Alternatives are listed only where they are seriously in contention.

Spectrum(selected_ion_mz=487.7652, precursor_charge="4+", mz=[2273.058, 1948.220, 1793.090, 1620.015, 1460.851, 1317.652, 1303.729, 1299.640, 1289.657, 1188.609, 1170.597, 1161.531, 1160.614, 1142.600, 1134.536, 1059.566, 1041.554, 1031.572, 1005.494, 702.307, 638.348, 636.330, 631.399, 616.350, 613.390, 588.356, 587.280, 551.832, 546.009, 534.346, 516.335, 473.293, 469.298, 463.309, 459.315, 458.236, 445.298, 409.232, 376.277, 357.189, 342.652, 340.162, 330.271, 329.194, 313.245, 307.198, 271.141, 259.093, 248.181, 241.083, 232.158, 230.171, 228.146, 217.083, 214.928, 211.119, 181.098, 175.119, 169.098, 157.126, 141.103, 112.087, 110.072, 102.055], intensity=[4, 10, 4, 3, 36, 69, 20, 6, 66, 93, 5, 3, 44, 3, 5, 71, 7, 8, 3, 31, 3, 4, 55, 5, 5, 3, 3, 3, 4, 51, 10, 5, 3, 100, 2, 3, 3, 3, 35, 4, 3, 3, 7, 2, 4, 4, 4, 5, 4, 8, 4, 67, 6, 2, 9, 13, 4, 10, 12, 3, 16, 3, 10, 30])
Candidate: AREETDK[TMT6plex]EEPASK[TMT6plex]
Reliability: near certain, 98%
Modifications: a TMT 6/10/11-plex tag on K7 and a TMT 6/10/11-plex tag on K13
Elemental formula: C76[13C]8H140N20[15N]2O30
Theoretical neutral mass: 1947.0315 Da
Intensity explained: 83%
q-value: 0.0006
From protein: Lupus La protein (SSB, P05455)
Species: Homo sapiens
Precursor neutral mass: 1947.032 Da
Stretches of unproven order: A1-R2, E4-T5
Annotation: 376.277 -> y1 | 463.309 -> y2 | 232.158 -> y2^2+ | 534.346 -> y3 | 631.399 -> y4 | 228.146 -> b2 | 357.189 -> b3 | 587.280 -> b5 | 702.307 -> b6 | 1059.566 -> b7 | 1188.609 -> b8 | 1317.652 -> b9 | 445.298 -> y2-H2O | 516.335 -> y3-H2O | 613.390 -> y4-H2O | 307.198 -> y4-H2O^2+ | 211.119 -> b2-NH3 | 340.162 -> b3-NH3 | 342.652 -> b6-H2O^2+ | 1041.554 -> b7-H2O | 1170.597 -> b8-H2O | 1299.640 -> b9-H2O | 329.194 -> a3 | 1031.572 -> a7 | 1160.614 -> a8 | 1289.657 -> a9 | 141.103 -> internal-PA-CO | 169.098 -> internal-PA | 217.083 -> internal-TD | 241.083 -> internal-EE-H2O | 259.093 -> internal-EE | 473.293 -> internal-DK[TMT6plex] | 616.350 -> internal-K[TMT6plex]EE | 102.055 -> imm. E | 112.087 -> imm. R-NH3 | 230.171 -> tag ion

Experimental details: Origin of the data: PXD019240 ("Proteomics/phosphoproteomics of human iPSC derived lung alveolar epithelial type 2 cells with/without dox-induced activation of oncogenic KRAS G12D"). The biological material was derived from Homo sapiens. Experimental condition: strain: iPSC line with NKX2-1 GFP and SFTPC tdTomato reporters; material: iPSC-derived alveolar epithelial type 2 cells; genotype: doxycycline-inducible KRAS G12D in AAVS1; extract: whole proteome; tmt mix: doxycycline vs vehicle. Protease: trypsin. Data were collected on Q Exactive HF-X. These are deconvoluted peaks, so an ion of higher charge, the precursor included, can appear at its 1+ m/z.